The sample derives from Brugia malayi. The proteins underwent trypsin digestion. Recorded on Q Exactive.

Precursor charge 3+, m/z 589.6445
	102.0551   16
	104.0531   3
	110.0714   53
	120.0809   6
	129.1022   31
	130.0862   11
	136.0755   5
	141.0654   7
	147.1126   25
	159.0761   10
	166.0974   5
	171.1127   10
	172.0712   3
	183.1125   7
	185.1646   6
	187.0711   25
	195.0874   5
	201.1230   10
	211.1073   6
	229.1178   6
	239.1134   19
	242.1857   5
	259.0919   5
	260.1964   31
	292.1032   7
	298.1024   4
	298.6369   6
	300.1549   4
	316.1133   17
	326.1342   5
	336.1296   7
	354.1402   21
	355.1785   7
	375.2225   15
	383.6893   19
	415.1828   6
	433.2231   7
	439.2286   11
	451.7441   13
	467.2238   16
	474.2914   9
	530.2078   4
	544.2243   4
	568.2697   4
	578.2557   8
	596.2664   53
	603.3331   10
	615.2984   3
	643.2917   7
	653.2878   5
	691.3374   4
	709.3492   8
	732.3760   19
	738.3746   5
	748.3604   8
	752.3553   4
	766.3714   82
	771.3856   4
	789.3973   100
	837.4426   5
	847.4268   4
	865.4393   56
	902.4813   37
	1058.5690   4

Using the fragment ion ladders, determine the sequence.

The neutral mass of the precursor (m/z 589.6445, 3+) is 1765.912 Da.

The y ions, taken from the C-terminus, build up from water plus a proton (19.018):
y1 147.1126: +128.0948 = K
y2 260.1964: +113.0838 = L/I
y3 375.2225: +115.0261 = D
y4 474.2914: +99.0689 = V
y5 603.3331: +129.0417 = E
y6 732.3760: +129.0429 = E
y7 789.3973: +57.0213 = G
y8 902.4813: +113.0840 = L/I
y 1058.5690: +156.0877 = a gap consistent with R, or G + V
MH+ minus the last y ion: 708.35 = a stretch that the mass alone does not identify

Starting from a proton (1.007), the b series reads from the N-terminus:
b2 239.1134: +238.1061 = a gap consistent with H + T
b3 354.1402: +115.0268 = D
b4 467.2238: +113.0836 = L/I
b5 596.2664: +129.0426 = E
b6 709.3492: +113.0828 = L/I
b7 766.3714: +57.0222 = G
b8 865.4393: +99.0679 = V

Result: <238.1061>DLELGVLGEEVDLK, incomplete where a mass is shown. L is written for L/I.

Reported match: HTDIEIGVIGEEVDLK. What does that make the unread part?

238.1061 Da is HT, whose residues add up to 238.107.
Its calculated mass is 1765.910 Da, and the precursor gives 1765.912.

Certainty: near certain
Fragment annotation:
m/z 102.0551: immonium E
m/z 110.0714: immonium H
m/z 129.1022: y1-H2O
m/z 130.0862: y1-NH3
m/z 147.1126: y1
m/z 159.0761: internal GE-CO
m/z 171.1127: internal IG
m/z 187.0711: internal GE
m/z 201.1230: internal DI-CO
m/z 229.1178: internal DI
m/z 239.1134: b2
m/z 242.1857: y2-H2O
m/z 259.0919: internal EE
m/z 260.1964: y2
m/z 298.1024: internal GEE-H2O
m/z 298.6369: b5++
m/z 300.1549: internal EIG
m/z 316.1133: internal GEE
m/z 336.1296: b3-H2O
m/z 354.1402: b3
m/z 355.1785: b6++
m/z 375.2225: y3
m/z 383.6893: b7++
m/z 415.1828: internal GEEV
m/z 433.2231: b8++
m/z 439.2286: a4
m/z 451.7441: y8++
m/z 467.2238: b4
m/z 474.2914: y4
m/z 568.2697: a5
m/z 578.2557: b5-H2O
m/z 596.2664: b5
m/z 603.3331: y5
m/z 691.3374: b6-H2O
m/z 709.3492: b6
m/z 732.3760: y6
m/z 738.3746: a7
m/z 748.3604: b7-H2O
m/z 766.3714: b7
m/z 771.3856: y7-H2O
m/z 789.3973: y7
m/z 837.4426: a8
m/z 847.4268: b8-H2O
m/z 865.4393: b8
m/z 902.4813: y8
m/z 1058.5690: y10